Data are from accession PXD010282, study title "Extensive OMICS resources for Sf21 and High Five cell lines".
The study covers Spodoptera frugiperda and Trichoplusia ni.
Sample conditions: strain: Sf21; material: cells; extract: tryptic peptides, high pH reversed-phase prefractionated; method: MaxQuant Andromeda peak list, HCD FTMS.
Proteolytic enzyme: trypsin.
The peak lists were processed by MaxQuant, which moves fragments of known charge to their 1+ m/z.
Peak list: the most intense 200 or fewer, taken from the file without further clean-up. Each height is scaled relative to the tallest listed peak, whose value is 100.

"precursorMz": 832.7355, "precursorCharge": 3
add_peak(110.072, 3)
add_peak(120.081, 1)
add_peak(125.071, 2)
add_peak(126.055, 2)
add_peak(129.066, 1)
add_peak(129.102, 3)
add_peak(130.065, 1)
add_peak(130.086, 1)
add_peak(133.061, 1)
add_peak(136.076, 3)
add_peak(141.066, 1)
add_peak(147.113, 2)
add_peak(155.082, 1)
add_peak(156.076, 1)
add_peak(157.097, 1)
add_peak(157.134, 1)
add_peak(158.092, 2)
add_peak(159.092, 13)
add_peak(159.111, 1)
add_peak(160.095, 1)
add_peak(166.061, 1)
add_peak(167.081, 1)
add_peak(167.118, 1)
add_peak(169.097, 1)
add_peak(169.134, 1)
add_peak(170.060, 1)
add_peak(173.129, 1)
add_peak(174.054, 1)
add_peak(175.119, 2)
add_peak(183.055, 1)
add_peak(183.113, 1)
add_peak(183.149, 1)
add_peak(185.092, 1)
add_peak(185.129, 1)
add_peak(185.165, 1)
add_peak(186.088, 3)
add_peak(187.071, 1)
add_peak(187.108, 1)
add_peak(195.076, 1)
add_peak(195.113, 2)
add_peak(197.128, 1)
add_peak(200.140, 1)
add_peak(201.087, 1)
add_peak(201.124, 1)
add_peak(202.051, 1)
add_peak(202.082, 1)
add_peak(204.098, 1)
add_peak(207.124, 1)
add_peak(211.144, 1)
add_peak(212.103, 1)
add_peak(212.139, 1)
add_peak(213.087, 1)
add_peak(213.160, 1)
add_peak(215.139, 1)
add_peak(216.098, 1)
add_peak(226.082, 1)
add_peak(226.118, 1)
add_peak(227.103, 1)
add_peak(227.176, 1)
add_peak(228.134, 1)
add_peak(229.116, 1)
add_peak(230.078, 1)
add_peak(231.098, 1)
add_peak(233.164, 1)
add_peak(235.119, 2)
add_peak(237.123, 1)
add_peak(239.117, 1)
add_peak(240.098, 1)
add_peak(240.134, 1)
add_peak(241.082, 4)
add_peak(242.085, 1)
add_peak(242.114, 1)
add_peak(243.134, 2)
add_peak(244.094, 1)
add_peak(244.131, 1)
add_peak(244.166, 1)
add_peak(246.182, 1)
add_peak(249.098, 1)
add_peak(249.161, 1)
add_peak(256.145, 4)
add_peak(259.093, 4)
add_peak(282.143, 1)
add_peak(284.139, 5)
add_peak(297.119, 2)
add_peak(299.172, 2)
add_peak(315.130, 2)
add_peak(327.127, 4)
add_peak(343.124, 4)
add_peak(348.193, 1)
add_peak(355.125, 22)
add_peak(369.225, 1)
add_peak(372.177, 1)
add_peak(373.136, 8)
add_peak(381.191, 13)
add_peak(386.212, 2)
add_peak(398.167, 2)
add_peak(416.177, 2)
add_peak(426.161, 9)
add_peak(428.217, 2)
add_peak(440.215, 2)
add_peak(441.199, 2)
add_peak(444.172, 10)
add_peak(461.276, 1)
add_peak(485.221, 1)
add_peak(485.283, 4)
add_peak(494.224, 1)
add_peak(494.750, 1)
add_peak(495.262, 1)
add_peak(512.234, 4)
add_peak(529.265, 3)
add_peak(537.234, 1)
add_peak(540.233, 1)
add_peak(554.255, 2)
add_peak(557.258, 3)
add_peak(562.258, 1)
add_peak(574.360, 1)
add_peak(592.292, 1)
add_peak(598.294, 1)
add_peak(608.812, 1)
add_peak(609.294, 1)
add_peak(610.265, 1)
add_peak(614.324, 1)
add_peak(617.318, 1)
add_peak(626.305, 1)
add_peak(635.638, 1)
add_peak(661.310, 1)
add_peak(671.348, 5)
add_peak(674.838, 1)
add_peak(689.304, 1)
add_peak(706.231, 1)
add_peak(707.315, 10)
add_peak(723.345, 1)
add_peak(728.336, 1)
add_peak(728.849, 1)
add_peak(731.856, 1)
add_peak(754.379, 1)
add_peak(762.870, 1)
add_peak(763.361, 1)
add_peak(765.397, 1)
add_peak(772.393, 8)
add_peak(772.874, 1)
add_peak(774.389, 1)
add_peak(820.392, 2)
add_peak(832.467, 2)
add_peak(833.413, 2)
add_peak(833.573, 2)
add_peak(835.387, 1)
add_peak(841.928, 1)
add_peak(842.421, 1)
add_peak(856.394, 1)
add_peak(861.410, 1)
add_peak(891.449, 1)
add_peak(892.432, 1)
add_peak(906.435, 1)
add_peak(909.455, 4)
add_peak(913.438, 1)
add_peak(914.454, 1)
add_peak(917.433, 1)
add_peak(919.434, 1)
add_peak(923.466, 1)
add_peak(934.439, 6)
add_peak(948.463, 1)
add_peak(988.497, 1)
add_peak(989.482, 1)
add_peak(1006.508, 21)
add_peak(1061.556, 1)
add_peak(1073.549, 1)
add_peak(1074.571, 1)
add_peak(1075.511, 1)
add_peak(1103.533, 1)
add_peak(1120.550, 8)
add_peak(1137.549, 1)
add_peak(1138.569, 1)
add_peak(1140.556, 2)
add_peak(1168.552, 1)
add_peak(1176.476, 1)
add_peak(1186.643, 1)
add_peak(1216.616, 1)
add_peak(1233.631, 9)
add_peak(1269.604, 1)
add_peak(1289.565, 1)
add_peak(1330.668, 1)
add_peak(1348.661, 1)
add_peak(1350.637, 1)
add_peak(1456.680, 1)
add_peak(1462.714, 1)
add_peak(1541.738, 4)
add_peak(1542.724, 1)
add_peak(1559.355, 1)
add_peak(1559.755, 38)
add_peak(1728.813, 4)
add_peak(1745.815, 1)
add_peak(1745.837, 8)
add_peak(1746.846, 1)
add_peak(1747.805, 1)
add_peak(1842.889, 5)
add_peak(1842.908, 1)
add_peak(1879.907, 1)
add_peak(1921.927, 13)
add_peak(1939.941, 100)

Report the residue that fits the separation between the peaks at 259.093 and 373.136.
The difference is 114.043, which corresponds to asparagine (N), residue mass 114.043.

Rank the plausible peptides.
EENALPPWPNDINPHTGEVGGPR
Chance of being right: 0.99

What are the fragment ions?
175.119 y1 +R, 386.212 y4 +GGP, 485.283 y5 +V, 614.324 y6 +E, 671.348 y7 +G, 772.393 y8 +T, 909.455 y9 +H, 1006.508 y10 +P, 1120.550 y11 +N, 1233.631 y12 +I, 617.318 y12 2+, 1348.661 y13 +D, 674.838 y13 2+, 1462.714 y14 +N, 731.856 y14 2+, 1559.755 y15 +P, 1745.837 y16 +W, 1842.889 y17 +P, 1939.941 y18 +P, 259.093 b2 +EE, 373.136 b3 +N, 444.172 b4 +A, 557.258 b5 +L, 913.438 b16 2+, 158.092 y1-NH3, 754.379 y8-H2O, 891.449 y9-H2O, 892.432 y9-NH3, 988.497 y10-H2O, 989.482 y10-NH3, 494.750 y10-H2O 2+, 1103.533 y11-NH3, 1216.616 y12-NH3, 608.812 y12-NH3 2+, 723.345 y14-NH3 2+, 1541.738 y15-H2O, 1728.813 y16-NH3, 1921.927 y18-H2O, 241.082 b2-H2O, 355.125 b3-H2O, 426.161 b4-H2O, 540.233 b5-NH3, 919.434 b8-H2O, 1075.511 b20-H2O 2+, 231.098 a2, 416.177 a4, 529.265 a5, 129.102 internal VG-CO, 155.082 internal GP, 157.097 internal VG, 157.134 internal AL-CO, 167.118 internal PP-CO, 183.149 internal LP-CO, 185.129 internal AL, 186.088 internal NA, 187.071 internal GE, 195.113 internal PP, 200.140 internal IN-CO, 201.124 internal DI-CO, 202.082 internal ND-CO, 207.124 internal PH-CO, 211.144 internal LP, 212.103 internal PN, 216.098 internal EN-CO, 226.082 internal EN-H2O, 228.134 internal IN, 229.116 internal DI, 230.078 internal ND, 235.119 internal PH, 244.094 internal EN, 256.145 internal PW-CO, 284.139 internal PW, 297.119 internal ENA-H2O, 299.172 internal NAL, 315.130 internal ENA, 381.191 internal PPW, 428.217 internal ENAL, 440.215 internal PNDI, 554.255 internal PNDIN, 592.292 internal PPWPN, 610.265 internal PWPND, 707.315 internal PPWPND, 110.072 imm. H, 159.092 imm. W, 160.095 imm. W isotope, 242.085 b2-H2O isotope, 1746.846 y16 isotope